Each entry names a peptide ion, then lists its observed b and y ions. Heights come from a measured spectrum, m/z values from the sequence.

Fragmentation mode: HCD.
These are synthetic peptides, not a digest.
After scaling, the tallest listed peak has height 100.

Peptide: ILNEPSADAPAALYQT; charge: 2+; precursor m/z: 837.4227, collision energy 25
120.066	4	y1
227.175	14	b2
248.124	89	y2
341.218	27	b3
411.187	50	y3
470.261	59	b4
524.271	12	y4
595.309	7	y5
654.346	4	b6
725.383	15	b7
763.398	47	y7
834.436	12	y8
840.410	20	b8
911.447	47	b9
1008.500	4	b10
1020.500	4	y10
1079.537	23	b11
1150.574	96	b12
1204.584	24	y12
1263.658	100	b13
1426.721	42	b14
1447.670	4	y14

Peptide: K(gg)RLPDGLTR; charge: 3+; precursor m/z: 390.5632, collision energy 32
175.119	15	y1
195.129	2	y3(2+)
276.167	43	y2
329.680	16	y6(2+)
362.709	3	b5(2+)
389.251	12	y3
399.246	5	b2
446.272	100	y4
464.272	11	y8(2+)
512.330	4	b3
561.299	56	y5
658.352	20	y6
724.410	10	b5
771.436	7	y7
781.432	2	b6

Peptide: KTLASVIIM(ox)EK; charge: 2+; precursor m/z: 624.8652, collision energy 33
147.113	52	y1
230.150	56	b2
276.155	32	y2
343.234	28	b3
414.271	32	b4
423.191	88	y3
501.303	12	b5
536.275	72	y4
600.372	28	b6
649.359	60	y5
713.456	32	b7
748.427	36	y6
826.540	20	b8
835.459	96	y7
906.496	92	y8
1019.581	100	y9
1102.618	20	b10
1120.628	84	y10

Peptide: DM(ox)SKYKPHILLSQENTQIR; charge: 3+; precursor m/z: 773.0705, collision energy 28
175.119	14	y1
263.070	29	b2
288.203	5	y2
350.102	10	b3
416.262	5	y3
488.246	10	y8(2+)
502.237	33	b8(2+)
517.309	10	y4
544.788	48	y9(2+)
558.779	67	b9(2+)
601.330	33	y10(2+)
615.321	71	b10(2+)
631.352	29	y5
641.260	10	b5
657.872	24	y11(2+)
671.863	57	b11(2+)
715.379	24	b12(2+)
760.395	38	y6
769.355	5	b6
774.928	24	y13(2+)
779.408	14	b13(2+)
838.976	5	y14(2+)
843.930	10	b14(2+)
888.453	38	y7
920.507	19	y15(2+)
975.485	100	y8
984.555	10	y16(2+)
1003.467	5	b8
1028.071	19	y17(2+)
1088.569	62	y9
1201.654	48	y10
1314.738	10	y11

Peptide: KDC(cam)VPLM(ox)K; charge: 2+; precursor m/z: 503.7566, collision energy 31
147.113	100	y1
244.129	29	b2
294.148	55	y2
300.644	13	b5(2+)
404.160	8	b3
407.232	5	y3
600.281	11	b5
603.353	11	y5
713.365	47	b6
763.384	29	y6
860.400	13	b7
878.411	66	y7

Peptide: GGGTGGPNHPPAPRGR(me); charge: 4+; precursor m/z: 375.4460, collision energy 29
115.050	12	b2
172.072	3	b3
189.135	3	y1
255.489	13	y7(3+)
285.677	2	y5(2+)
301.175	5	y8(3+)
334.204	27	y6(2+)
339.190	2	y9(3+)
371.541	12	y10(3+)
382.730	100	y7(2+)
390.548	15	y11(3+)
409.555	29	y12(3+)
443.237	6	y13(3+)
451.259	12	y8(2+)
462.245	2	y14(3+)
508.281	6	y9(2+)
556.807	6	y10(2+)
585.318	4	y11(2+)
613.829	10	y12(2+)
667.400	5	y6
764.453	4	y7